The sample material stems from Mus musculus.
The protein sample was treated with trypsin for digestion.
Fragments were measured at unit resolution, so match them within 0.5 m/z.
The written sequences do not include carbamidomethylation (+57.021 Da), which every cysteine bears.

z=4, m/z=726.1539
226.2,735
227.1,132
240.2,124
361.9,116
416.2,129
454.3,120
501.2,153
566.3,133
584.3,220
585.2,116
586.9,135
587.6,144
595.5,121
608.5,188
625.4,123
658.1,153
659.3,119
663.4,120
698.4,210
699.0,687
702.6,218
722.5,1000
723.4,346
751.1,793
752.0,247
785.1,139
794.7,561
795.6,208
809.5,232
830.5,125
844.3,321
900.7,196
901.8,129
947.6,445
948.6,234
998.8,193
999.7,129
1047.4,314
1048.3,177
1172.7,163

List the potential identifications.
KEASPAPKPPVLVSPSGSPQPKPGPPQAR
Reliability: 0.99

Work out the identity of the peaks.
625.4: y6; 722.5: y7; 361.9: y7²⁺; 947.6: y9; 1172.7: y11; 586.9: y11²⁺; 702.6: y14²⁺; 751.1: y15²⁺; 501.2: y15³⁺; 794.7: y16²⁺; 844.3: y17²⁺; 900.7: y18²⁺; 998.8: y20²⁺; 1047.4: y21²⁺; 698.4: y21³⁺; 416.2: b4; 584.3: b6; 809.5: b8; 608.5: b12²⁺; 658.1: b13²⁺; 240.2: b2-H2O; 566.3: b6-H2O; 663.4: b7-H2O; 723.4: y7 M+1; 948.6: y9 M+1

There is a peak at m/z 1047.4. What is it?
m/z 1047.4 corresponds to y21²⁺, i.e. the last 21 residues (PPVLVSPSGSPQPKPGPPQAR), charge 2+.

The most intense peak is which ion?
The peak at m/z 722.5 is the ion y7, which here means the last 7 residues (PGPPQAR), charge 1+.

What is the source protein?
Junctional sarcoplasmic reticulum protein 1 (Jsrp1, Q3MI48), residues 172 to 200.